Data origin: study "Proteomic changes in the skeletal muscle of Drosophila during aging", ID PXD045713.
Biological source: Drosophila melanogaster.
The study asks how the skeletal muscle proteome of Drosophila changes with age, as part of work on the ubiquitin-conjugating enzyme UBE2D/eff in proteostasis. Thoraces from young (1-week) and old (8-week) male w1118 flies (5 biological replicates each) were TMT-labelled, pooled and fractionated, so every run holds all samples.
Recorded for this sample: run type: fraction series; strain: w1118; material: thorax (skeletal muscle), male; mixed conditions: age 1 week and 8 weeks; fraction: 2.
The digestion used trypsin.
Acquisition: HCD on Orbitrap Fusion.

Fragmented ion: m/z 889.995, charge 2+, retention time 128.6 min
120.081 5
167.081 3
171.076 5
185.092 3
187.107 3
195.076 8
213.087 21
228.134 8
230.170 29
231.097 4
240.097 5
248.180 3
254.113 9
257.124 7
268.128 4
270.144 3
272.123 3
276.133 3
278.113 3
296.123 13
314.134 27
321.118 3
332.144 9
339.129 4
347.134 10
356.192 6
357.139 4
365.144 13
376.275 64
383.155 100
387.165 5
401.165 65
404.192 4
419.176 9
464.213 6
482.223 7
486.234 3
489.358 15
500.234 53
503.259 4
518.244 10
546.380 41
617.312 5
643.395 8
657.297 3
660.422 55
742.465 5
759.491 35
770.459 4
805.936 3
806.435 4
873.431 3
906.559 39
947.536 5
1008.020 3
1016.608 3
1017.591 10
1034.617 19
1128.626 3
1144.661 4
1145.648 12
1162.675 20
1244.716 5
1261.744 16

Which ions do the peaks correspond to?
* 120.081 = imm F
* 187.107 = internal SV
* 213.087 = b2-H2O
* 228.134 = internal VQ
* 230.170 = whole tag
* 231.097 = b2
* 257.124 = internal QQ
* 276.133 = internal QF
* 314.134 = b3-H2O
* 332.144 = b3
* 356.192 = internal VQQ
* 376.275 = y1
* 401.165 = b4-H2O
* 404.192 = internal QQF
* 419.176 = b4
* 489.358 = y2
* 500.234 = b5-H2O
* 503.259 = internal VQQF
* 518.244 = b5
* 546.380 = y3
* 617.312 = b6
* 643.395 = y4-NH3
* 660.422 = y4
* 742.465 = y5-NH3
* 759.491 = y5
* 873.431 = b8
* 906.559 = y6
* 1017.591 = y7-NH3
* 1034.617 = y7
* 1145.648 = y8-NH3
* 1162.675 = y8
* 1244.716 = y9-NH3
* 1261.744 = y9

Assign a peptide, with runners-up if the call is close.
#1 [Acetyl]-STTSVVQQFVNGLK[TMT6plex] (confidence 0.99)

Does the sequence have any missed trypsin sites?
There are none.

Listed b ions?
b2, b3, b4, b5, b6 and b8.

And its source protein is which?
Serine/threonine-protein kinase mTor (mTor, Q9VK45), residues 2 to 15 (shared; other genes: 1).

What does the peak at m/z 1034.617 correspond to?
The m/z 1034.617 peak is y7, meaning the last 7 residues (QFVNGLK), charge 1+.